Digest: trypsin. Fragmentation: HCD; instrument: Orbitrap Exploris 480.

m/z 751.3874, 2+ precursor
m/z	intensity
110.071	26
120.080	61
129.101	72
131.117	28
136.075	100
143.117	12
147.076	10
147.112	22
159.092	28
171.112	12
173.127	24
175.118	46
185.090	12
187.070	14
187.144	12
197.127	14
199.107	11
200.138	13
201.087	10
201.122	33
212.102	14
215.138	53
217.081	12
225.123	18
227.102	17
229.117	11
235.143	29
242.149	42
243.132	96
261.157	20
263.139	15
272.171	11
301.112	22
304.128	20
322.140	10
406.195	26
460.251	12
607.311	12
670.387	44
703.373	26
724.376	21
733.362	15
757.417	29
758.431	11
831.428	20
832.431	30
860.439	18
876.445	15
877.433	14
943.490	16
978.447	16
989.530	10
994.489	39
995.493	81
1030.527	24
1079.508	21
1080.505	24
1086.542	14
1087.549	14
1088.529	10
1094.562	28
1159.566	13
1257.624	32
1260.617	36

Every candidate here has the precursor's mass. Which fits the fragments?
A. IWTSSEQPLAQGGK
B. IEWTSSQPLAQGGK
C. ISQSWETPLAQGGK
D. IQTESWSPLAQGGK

Answer D: IQTESWSPLAQGGK.

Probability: 0.99
Peak labels: [(129.101, "y1-H2O+"), (147.112, "y1+"), (159.092, "Imm-W"), (225.123, "b2-NH3+"), (242.149, "b2+"), (261.157, "y3+"), (460.251, "y5+"), (670.387, "y7+"), (757.417, "y8+"), (943.490, "y9+"), (1030.527, "y10+"), (1159.566, "y11+"), (1260.617, "y12+")]
Probably co-isolated: IEYVYQSAEQLR, 2+, precursor 749.88. Ions: y1+ 175.118, b2+ 243.132, b3+ 406.195, y6+ 703.373, y7+ 831.428, y8+ 994.489